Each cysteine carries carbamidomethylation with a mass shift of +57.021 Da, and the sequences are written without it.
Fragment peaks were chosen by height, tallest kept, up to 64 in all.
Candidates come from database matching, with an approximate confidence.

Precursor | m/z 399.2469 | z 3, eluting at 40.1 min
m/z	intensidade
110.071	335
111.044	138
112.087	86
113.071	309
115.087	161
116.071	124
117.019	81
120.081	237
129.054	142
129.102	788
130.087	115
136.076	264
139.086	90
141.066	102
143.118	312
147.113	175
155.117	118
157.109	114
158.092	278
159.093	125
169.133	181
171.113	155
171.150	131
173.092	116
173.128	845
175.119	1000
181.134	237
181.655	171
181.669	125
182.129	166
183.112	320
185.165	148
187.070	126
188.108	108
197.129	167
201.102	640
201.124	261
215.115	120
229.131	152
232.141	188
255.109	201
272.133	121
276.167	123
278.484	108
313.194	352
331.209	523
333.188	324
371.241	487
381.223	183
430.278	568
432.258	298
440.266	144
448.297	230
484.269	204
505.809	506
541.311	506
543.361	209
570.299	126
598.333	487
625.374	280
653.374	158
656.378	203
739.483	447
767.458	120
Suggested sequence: GKDRPVLVVGR - 0.99
Share of listed intensity explained: 30%
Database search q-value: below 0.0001
Protein's organism: Mycobacterium tuberculosis
Measured neutral mass: 1194.719 Da
Annotated peaks:
- y1, 175.119
- y4, 430.278
- y3, 331.209
- y9++, 505.809
- y7, 739.483
- a6, 625.374
- y1-NH3, 158.092
- y8++, 448.297
- y5, 543.361
- y2, 232.141
- b6, 653.374
- b4++, 229.131
- y2-NH3, 215.115
- y1-H2O, 157.109
- immonium R-NH3, 112.087

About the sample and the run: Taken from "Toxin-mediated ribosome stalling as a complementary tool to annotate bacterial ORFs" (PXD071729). The specimen is from Mycobacterium tuberculosis H37Rv. Proteolytic enzyme: trypsin. Measured on Orbitrap Eclipse.